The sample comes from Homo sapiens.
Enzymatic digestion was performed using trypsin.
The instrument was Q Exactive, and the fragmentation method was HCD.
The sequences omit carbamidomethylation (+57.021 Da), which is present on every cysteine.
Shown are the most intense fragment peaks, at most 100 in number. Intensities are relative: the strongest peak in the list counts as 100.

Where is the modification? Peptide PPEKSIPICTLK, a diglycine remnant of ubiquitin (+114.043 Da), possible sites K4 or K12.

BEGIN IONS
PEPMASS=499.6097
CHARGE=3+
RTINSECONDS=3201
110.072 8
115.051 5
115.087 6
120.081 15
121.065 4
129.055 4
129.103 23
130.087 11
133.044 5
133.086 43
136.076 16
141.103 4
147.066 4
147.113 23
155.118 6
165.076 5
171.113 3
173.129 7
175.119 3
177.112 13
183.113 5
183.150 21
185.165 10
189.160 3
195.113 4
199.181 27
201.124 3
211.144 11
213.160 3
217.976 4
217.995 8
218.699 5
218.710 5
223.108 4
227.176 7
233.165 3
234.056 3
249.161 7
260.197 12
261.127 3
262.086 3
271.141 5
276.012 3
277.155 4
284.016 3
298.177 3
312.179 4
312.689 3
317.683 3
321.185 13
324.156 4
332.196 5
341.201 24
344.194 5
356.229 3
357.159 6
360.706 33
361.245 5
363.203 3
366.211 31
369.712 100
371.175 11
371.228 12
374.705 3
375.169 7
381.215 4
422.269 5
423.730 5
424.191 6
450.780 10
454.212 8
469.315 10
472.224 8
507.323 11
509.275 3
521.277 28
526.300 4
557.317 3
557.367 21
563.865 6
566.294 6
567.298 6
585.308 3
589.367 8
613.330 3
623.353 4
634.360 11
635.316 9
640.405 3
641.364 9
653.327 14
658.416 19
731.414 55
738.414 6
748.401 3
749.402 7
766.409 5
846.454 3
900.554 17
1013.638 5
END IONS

y1 at 147.113, y2 at 260.197 and b5 at 653.327 will fit K4 but will not fit K12. The modification sits at K4, so the peptide is PPEK(gg)SIPICTLK.

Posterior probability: 0.99
Ion assignments: 129.103 = y1-H2O, 130.087 = y1-NH3, 133.044 = imm(C(cam)), 147.113 = y1, 195.113 = b2, 260.197 = y2, 298.177 = int(SIP), 317.683 = y5(2+), 324.156 = b3, 357.159 = int(ICT-H2O), 361.245 = y3, 366.211 = y6(2+), 371.175 = int(PIC), 374.705 = b6-H2O(2+), 375.169 = int(ICT), 472.224 = int(PICT), 521.277 = y4, 566.294 = b4, 585.308 = int(PICTL), 634.360 = y5, 635.316 = b5-H2O, 653.327 = b5, 731.414 = y6, 738.414 = a6, 748.401 = b6-H2O, 766.409 = b6